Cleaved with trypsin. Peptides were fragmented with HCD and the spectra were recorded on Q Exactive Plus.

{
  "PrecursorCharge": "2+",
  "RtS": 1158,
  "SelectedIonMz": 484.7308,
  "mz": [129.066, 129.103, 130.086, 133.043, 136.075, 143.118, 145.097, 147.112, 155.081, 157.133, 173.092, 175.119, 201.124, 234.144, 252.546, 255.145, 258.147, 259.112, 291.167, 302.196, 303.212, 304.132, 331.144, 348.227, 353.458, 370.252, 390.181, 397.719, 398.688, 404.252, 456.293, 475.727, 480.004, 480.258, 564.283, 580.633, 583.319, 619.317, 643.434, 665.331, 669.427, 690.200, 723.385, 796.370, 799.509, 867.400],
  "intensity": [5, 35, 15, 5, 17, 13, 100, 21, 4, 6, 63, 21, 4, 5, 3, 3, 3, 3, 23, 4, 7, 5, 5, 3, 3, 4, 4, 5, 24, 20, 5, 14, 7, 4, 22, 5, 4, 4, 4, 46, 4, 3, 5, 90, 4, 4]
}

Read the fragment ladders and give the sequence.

At charge 2+, a precursor m/z of 484.7308 gives a neutral mass of 967.447 Da.

Reading the y ions from the C-terminus, with water plus a proton (19.018) as the start:
y1 147.112: +128.094 = K
y2 234.144: +87.032 = S
y3 291.167: +57.023 = G
y4 404.252: +113.085 = L/I
y5 564.283: +160.031 = C(+57.02)
y6 665.331: +101.048 = T
y7 796.370: +131.039 = M
y8 867.400: +71.030 = A
From the final y ion to the full peptide (MH+): 101.05 = T

b series, read from the N-terminus, beginning at a proton (1.007):
b2 173.092: +172.085 = a gap that fits A + T (order open)
b3 304.132: +131.040 = M

The spectrum is assigned to TAMTC(cam)LGSK, calculated mass 967.447 Da. The ladders do not distinguish L from I.

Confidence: 99%
Identified fragments: a2 (145.097), y7 (796.370), b2 (173.092), y6 (665.331), y1-18 (129.103), y7^2 (398.688), y3 (291.167), y5 (564.283), y1 (147.112), y4 (404.252), y1-17 (130.086), p-18^2 (475.727), immonium C(cam) (133.043), b3 (304.132), int. C(cam)LG (331.144), y2 (234.144), b2-18 (155.081), y7-17^2 (390.181), y8 (867.400), int. LGS (258.147)